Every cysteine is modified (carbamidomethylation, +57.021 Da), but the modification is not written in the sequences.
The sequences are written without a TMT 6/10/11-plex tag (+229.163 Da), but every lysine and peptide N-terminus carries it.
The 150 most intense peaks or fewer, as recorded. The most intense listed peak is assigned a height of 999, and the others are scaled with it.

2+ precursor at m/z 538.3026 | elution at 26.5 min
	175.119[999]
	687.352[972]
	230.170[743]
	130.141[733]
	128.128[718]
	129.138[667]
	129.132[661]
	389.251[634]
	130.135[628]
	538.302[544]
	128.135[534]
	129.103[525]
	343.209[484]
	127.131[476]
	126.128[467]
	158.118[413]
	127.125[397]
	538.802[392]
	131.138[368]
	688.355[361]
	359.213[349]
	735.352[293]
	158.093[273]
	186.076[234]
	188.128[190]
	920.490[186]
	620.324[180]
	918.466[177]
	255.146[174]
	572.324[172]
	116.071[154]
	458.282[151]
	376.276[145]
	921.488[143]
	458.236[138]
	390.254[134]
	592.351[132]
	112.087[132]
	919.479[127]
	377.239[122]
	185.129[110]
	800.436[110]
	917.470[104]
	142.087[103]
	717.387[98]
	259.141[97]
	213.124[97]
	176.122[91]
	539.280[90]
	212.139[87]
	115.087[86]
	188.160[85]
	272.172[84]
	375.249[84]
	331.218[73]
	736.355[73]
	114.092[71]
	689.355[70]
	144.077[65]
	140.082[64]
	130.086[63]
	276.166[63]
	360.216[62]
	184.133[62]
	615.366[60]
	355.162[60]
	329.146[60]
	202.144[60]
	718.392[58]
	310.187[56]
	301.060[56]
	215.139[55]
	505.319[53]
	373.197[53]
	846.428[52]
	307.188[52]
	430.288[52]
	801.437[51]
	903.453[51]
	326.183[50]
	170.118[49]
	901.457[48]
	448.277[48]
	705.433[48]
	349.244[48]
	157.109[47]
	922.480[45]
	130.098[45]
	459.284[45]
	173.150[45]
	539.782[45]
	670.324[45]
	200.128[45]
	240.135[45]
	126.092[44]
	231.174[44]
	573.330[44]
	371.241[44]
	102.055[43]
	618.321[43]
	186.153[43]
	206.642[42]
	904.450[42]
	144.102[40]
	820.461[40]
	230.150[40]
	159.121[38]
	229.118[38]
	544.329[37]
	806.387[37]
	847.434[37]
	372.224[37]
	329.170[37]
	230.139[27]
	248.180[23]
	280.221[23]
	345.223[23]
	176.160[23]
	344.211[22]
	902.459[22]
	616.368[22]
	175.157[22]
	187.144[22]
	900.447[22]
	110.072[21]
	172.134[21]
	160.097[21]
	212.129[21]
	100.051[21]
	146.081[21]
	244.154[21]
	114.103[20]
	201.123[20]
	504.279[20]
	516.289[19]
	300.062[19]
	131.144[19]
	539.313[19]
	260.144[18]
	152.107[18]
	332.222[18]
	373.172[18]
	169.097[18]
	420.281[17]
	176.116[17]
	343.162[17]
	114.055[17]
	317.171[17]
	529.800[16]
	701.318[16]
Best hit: EVNDLTR, secure
Molecular formula: C42[13C]4H79N12[15N]O16
Calculated mass: 1074.5872 Da
Backbone bonds with an ion: 6 of 6
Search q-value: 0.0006
Observed mass: 1074.591 Da
Order not shown by the fragments: none
Fragment matches:
y1: 175.119
y2: 276.166
y3: 389.251
y4: 504.279
y5: 618.321
y6: 717.387
b1: 359.213
b2: 458.282
b3: 572.324
b4: 687.352
b5: 800.436
y1-H2O: 157.109
y1-NH3: 158.093
y2-NH3: 259.141
y3-H2O: 371.241
y3-NH3: 372.224
b4-NH3: 670.324
a1: 331.218
a2: 430.288
a3: 544.329
prec++: 538.302
internal VND: 329.146
internal NDL: 343.162
imm. E: 102.055
imm. R-NH3: 112.087
intact tag: 230.170
reporter: 126.128
reporter: 127.125
reporter: 127.131
reporter: 128.128
reporter: 128.135
reporter: 129.132
reporter: 129.138
reporter: 130.135
reporter: 130.141
reporter: 131.138
reporter: 131.144
y1 13C: 176.122
intact tag 13C: 231.174
y2-NH3 13C: 260.144
a1 13C: 332.222
b1 13C: 360.216
y3 13C: 390.254
b2 13C: 459.284
prec++ 13C: 538.802
b3 13C: 573.330
b4 13C: 688.355
b4 13C2: 689.355
y6 13C: 718.392
b5 13C: 801.437

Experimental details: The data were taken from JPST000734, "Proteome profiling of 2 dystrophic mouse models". The sample was obtained from Mus musculus. Sample conditions: strain: C57BL/6 background; material: tibialis anterior muscle; health: mixed: healthy and Duchenne muscular dystrophy models; time: 16 weeks of age; multiplexed genotypes: wild type, mdx, mdx52 (3 mice each); fraction: IEF fraction 31. The proteins had been digested by trypsin. Instrument and fragmentation method: Q Exactive, HCD.